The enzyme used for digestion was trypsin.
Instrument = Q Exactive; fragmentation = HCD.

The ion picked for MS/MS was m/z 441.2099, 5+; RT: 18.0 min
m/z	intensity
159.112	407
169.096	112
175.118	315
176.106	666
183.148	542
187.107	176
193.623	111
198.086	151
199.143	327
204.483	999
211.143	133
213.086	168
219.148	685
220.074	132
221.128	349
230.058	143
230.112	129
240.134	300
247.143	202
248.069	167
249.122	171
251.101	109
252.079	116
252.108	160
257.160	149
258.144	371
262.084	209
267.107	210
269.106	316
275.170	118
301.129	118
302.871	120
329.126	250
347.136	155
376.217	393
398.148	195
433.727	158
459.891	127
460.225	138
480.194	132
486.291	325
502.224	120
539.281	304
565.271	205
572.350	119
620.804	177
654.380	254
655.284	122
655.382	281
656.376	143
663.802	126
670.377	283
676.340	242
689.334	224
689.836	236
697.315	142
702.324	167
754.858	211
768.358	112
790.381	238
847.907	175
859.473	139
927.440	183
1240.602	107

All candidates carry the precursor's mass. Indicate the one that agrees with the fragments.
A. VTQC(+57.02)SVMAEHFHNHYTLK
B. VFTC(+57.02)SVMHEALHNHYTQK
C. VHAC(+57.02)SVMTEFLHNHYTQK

Option: B; peptide: VFTC(+57.02)SVMHEALHNHYTQK.

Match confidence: firm
Fragment assignments:
219.148  a_2
247.143  b_2
257.160  y_2-H2O
258.144  y_2-NH3
275.170  y_2
329.126  int. C(+57.02)SV-H2O
347.136  int. C(+57.02)SV
376.217  y_3
398.148  int. MHE
459.891  y_11³⁺
460.225  y_11³⁺ 13C
539.281  y_4
620.804  y_10²⁺
676.340  y_5
689.334  y_11²⁺
689.836  y_11²⁺ 13C
754.858  y_12²⁺
790.381  y_6
847.907  y_14²⁺
927.440  y_7
1240.602  y_10